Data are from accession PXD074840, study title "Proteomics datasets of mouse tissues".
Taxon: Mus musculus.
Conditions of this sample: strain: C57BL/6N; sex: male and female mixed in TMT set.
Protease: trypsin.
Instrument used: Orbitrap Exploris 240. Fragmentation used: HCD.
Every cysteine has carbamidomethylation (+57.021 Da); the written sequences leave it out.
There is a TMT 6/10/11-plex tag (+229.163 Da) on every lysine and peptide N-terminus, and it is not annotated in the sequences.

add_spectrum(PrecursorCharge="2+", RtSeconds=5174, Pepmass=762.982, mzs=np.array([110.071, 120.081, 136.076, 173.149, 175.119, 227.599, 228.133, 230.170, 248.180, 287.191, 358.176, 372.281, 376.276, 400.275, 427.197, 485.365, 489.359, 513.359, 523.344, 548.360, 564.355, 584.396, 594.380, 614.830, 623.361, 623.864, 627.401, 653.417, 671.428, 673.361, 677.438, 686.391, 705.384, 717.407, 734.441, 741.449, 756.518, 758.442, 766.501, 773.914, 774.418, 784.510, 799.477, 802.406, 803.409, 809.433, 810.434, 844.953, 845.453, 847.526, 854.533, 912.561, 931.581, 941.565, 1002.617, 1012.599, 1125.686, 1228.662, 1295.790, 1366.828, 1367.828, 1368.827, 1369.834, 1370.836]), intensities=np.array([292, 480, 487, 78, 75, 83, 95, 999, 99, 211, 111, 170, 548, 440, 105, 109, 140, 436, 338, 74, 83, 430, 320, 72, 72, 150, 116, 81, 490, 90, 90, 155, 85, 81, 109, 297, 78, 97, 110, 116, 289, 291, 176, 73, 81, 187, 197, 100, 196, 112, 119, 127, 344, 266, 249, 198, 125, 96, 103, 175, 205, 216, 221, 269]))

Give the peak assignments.
ion	m/z
cleaved tag	230.170
y1	376.276
b5	671.428
Imm-F	120.081
b2	400.275
b3	513.359
b4	584.396
b7	931.581
y2	523.344
y3	594.380
y4	741.449
b6	784.510
y6	941.565
b8	1002.617
b1	287.191
y7	1012.599
a2	372.281
y8	1125.686
y5	854.533
b6-H2O	766.501
a3	485.365
b5-H2O	653.417
a6	756.518

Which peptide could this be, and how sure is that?
GLLASLFAFK 0.99

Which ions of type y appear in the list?
y1, y2, y3, y4, y5, y6, y7 and y8.